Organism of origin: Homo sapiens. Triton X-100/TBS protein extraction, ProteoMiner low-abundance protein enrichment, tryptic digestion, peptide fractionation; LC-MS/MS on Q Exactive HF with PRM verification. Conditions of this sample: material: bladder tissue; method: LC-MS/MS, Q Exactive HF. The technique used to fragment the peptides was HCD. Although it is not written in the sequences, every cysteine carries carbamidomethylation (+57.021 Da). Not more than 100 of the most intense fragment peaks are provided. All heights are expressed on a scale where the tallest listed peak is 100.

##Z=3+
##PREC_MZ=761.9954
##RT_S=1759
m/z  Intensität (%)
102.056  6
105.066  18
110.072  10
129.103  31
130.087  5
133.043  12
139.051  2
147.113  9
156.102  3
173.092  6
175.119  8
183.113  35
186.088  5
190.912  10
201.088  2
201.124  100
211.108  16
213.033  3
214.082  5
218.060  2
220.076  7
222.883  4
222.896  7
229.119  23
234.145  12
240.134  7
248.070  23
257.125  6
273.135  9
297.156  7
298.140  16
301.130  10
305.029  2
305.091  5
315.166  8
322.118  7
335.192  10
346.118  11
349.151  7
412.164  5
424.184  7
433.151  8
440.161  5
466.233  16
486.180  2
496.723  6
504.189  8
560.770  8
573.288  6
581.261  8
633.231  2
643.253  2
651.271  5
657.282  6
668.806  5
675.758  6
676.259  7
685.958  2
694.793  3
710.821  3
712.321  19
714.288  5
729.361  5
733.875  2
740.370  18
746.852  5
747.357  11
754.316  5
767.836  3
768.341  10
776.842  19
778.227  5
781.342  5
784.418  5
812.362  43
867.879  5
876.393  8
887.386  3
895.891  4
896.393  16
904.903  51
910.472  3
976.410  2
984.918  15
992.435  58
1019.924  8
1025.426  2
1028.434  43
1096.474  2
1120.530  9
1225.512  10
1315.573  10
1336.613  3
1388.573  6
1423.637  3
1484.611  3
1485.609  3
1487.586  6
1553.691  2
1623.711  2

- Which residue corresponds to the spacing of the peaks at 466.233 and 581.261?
  The separation is 115.028, consistent with aspartate (D) at residue mass 115.027.

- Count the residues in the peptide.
  It contains 21 residues.

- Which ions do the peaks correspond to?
  102.06: a1
129.10: y1-H2O
130.09: y1-NH3
133.04: imm C(cam)
147.11: y1
173.09: int(AE-CO)
186.09: int(GQ)
201.09: int(AE)
201.12: a2
211.11: b2-H2O
218.06: int(CG)
220.08: int(SC-CO)
229.12: b2
234.15: y2
248.07: int(SC)
257.13: int(GQA)
298.14: b3-H2O
305.09: int(SCG)
335.19: y3
346.12: int(CGQ)
433.15: int(SCGQ)
466.23: y4
496.72: y9(2+)
560.77: y10(2+)
581.26: y5
643.25: b6-H2O
668.81: y12(2+)
685.96: y19(3+)
712.32: y13(2+)
714.29: b7-H2O
767.84: y14-H2O(2+)
776.84: y14(2+)
781.34: y7
812.36: y15(2+)
867.88: y16-NH3(2+)
876.39: y16(2+)
895.89: y17-H2O(2+)
896.39: y17-NH3(2+)
904.90: y17(2+)
976.41: y18-NH3(2+)
984.92: y18(2+)
992.44: y9
1019.92: y19-NH3(2+)
1028.43: y19(2+)
1120.53: y10
1336.61: y12
1423.64: y13
1623.71: y15

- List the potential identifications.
  1) EVSCGQAESSEKPNAEDMTSK, 0.99